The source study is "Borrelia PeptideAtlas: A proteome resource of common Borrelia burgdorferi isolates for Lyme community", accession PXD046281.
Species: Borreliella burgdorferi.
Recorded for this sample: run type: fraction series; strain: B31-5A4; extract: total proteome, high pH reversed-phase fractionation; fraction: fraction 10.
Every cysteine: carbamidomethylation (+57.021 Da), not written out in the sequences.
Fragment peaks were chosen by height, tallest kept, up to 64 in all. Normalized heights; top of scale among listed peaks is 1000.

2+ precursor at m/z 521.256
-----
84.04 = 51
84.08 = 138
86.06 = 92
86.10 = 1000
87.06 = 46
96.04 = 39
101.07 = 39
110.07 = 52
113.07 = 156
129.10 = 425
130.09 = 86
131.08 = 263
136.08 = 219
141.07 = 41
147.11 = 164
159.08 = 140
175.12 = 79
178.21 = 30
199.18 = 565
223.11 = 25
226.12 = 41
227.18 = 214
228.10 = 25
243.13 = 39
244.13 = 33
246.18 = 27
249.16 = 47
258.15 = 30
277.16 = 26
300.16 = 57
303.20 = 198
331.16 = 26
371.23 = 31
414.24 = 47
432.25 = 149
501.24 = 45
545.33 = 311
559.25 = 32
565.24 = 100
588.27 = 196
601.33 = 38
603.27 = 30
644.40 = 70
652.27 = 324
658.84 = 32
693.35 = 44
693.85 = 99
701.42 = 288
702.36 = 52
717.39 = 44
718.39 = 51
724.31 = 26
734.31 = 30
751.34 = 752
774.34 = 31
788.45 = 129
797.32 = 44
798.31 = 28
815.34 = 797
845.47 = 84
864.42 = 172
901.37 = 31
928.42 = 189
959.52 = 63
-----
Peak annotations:
m/z 175.12: y1 +R
m/z 565.24: y4 +NM(ox)E
m/z 652.27: y5 +S
m/z 815.34: y6 +Y
m/z 928.42: y7 +L
m/z 227.18: b2 +IL
m/z 501.24: y4-CH4SO
m/z 588.27: y5-CH4SO
m/z 751.34: y6-CH4SO
m/z 797.32: y6-H2O
m/z 798.31: y6-NH3
m/z 864.42: y7-CH4SO
m/z 199.18: a2
m/z 249.16: internal-LY-CO
m/z 277.16: internal-LY
m/z 84.04: imm E-H2O
m/z 86.10: imm L/I
m/z 87.06: imm N
m/z 136.08: imm Y
Proposed peptides:
#1 ILYSNM(ox)ER	near certain, 99%
PTMs: oxidation on M6
Chemical formula: C44H72N12O15S
Calculated monoisotopic mass: 1040.4961 Da
Explained intensity: 56%
Precursor neutral mass: 1040.497 Da
Stretches of unproven order: N5-E7